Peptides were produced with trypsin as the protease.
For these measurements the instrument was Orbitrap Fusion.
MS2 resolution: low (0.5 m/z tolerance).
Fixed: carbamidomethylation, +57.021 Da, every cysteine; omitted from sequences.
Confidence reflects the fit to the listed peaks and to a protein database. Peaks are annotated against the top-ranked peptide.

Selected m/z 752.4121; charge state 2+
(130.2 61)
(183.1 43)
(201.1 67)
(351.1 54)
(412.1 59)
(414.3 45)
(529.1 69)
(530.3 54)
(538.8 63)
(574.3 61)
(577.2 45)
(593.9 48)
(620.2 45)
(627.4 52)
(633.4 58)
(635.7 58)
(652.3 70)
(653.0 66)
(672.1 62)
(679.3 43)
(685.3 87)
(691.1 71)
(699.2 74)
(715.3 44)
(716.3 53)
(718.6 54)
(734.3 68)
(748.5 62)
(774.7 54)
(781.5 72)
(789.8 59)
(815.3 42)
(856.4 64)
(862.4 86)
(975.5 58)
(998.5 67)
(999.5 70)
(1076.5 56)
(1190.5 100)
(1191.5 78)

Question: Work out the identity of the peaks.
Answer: 351.1 [y3+ +GFK]; 577.2 [y5+ +PE]; 862.4 [y7+ +ER]; 975.5 [y8+ +I]; 1076.5 [y9+ +T]; 538.8 [y9++]; 1190.5 [y10+ +N]; 652.3 [y11++ +I]; 201.1 [b2+ +LS]; 529.1 [b5+ +INT]; 183.1 [b2-H2O+]; 1191.5 [y10+ iso1]

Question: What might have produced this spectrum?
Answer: {"LSINTIERPEGFK": "99%"}